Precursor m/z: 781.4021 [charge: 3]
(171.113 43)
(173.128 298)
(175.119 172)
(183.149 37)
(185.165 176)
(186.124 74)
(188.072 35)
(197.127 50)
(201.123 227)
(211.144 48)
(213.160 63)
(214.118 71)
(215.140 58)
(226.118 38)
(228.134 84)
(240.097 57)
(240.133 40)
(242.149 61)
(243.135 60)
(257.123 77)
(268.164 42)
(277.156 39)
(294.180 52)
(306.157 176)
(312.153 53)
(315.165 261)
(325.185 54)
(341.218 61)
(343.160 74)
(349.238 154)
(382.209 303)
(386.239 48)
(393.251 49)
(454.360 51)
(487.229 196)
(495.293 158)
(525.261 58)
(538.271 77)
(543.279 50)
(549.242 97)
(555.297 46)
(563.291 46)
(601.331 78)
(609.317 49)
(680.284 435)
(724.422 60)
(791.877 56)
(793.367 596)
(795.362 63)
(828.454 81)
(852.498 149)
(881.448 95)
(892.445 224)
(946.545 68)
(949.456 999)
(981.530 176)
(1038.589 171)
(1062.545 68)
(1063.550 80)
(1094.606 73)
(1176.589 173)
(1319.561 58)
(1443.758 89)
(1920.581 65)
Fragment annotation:
y1 +R: 175.119
y2 +M: 306.157
y4 +NE: 549.242
y5 +M: 680.284
y6 +I: 793.367
y7 +V: 892.445
y8 +G: 949.456
y9 +L: 1062.545
y10 +N: 1176.589
y13 +PGL: 1443.758
b2 +TV: 201.123
b3 +N: 315.165
b5 +VE: 543.279
b5-H2O: 525.261
b9-H2O: 881.448
a2: 173.128
int(GL): 171.113
int(VI-CO): 185.165
int(VN-CO): 186.124
int(VI): 213.160
int(VN): 214.118
int(APG): 226.118
int(LN): 228.134
int(AAP): 240.133
int(PGL): 268.164
int(LNL): 341.218
int(NVE): 343.160
int(PGLN): 382.209
int(PGLNL): 495.293
y9 isotope: 1063.550
Ranking:
1. TVNVEVDAAPGLNLGVIMNEMR [very high]
Modified residues: none | Elemental formula: C99H168N28O33S2 | Monoisotopic mass: 2341.1770 Da | Explained intensity: 68% | Bonds covered: 13 of 21 | Source protein: Keratin, type I cytoskeletal 20 (KRT20, P35900) | Protein's organism: Homo sapiens | Order not shown by the fragments: T1-V2, V4-E5, V6-A9, P10-L12, N19-E20

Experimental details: The biological source of the sample is Homo sapiens. Experimental condition: material: colon mucosa biopsy; clinical group: rheumatoid arthritis, gastrointestinal healthy; method: label-free LC-MS/MS, Q Exactive Plus, positive DDA. Fragmentation technique: HCD.